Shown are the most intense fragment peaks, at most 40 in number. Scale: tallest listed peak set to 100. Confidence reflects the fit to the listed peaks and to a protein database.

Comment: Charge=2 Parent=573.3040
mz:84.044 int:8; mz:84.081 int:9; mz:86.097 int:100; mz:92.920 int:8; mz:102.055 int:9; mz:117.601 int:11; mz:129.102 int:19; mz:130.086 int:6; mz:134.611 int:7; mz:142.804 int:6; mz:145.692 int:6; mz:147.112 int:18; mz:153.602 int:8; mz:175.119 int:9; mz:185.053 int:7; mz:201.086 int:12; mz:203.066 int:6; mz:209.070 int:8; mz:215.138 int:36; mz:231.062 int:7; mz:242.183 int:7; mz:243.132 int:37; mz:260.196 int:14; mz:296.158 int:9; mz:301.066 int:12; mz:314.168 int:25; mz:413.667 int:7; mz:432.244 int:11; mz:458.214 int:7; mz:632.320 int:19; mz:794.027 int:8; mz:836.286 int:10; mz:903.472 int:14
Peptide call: LEATVAEGDLK (prob. 99%)
Modifications: none
Monoisotopic mass: 1144.5976 Da
Mass error: -3.6 ppm
Share of listed intensity explained: 74%
Protein match: RND-type efflux transporter, membrane-fusion protein (NITMOv2_3977, A0A0K2GHE9)
Residues: 205-215
Precursor neutral mass: 1144.593 Da
Fragment matches: 84.044: imm(E-H2O); 84.081: imm(K-NH3); 86.097: imm(L/I); 102.055: imm(E); 129.102: y1-H2O; 130.086: y1-NH3; 147.112: y1; 201.086: internal EA; 215.138: a2; 242.183: y2-H2O; 243.132: b2; 260.196: y2; 296.158: b3-H2O; 314.168: b3; 432.244: y4; 632.320: y6; 903.472: y9

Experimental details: Source organism: Nitrospira moscoviensis. Sample conditions: run type: fraction series; strain: M-1; genome: NZ_CP011801.1; material: cells; medium: NOB mineral salts medium with nitrite; setting: membrane bioreactor, steady state; extract: soluble protein fraction, high pH reversed-phase fractionated; fraction: high pH fraction 1. Digestion was done with trypsin. The spectra were recorded on Q Exactive.